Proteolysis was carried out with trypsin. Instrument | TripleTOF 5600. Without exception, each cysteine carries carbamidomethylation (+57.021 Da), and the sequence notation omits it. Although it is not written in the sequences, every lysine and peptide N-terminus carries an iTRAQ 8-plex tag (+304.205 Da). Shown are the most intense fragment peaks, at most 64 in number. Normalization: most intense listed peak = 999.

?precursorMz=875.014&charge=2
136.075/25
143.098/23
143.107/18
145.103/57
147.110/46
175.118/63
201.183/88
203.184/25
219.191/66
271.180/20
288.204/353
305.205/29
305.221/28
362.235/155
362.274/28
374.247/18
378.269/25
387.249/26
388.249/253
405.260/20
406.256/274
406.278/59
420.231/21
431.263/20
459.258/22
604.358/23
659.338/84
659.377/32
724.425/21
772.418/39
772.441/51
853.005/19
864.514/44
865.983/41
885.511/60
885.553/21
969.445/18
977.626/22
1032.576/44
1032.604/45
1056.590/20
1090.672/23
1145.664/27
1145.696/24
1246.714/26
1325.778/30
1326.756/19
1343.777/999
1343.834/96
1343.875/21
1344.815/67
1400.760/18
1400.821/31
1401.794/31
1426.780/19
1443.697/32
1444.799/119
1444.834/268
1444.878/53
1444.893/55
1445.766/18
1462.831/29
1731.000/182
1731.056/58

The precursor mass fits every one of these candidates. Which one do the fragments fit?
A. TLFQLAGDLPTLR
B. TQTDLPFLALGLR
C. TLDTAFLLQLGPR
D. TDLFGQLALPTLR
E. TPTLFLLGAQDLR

Candidate E: TPTLFLLGAQDLR. Matching b and y ions: 4 for A, 4 for B, 3 for C, 4 for D and 13 for E.

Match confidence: 99%
Assignments: 175.118 (y1), 288.204 (y2), 659.338 (y6), 772.441 (y7), 885.511 (y8), 1032.576 (y9), 1145.664 (y10), 1246.714 (y11), 1343.777 (y12), 406.256 (b1), 604.358 (b3), 864.514 (b5), 1090.672 (b7), 271.180 (y2-NH3), 1325.778 (y12-H2O), 1326.756 (y12-NH3), 1444.799 (b11-NH3), 378.269 (a1), 431.263 (int(FLLG)), 459.258 (int(PTLF))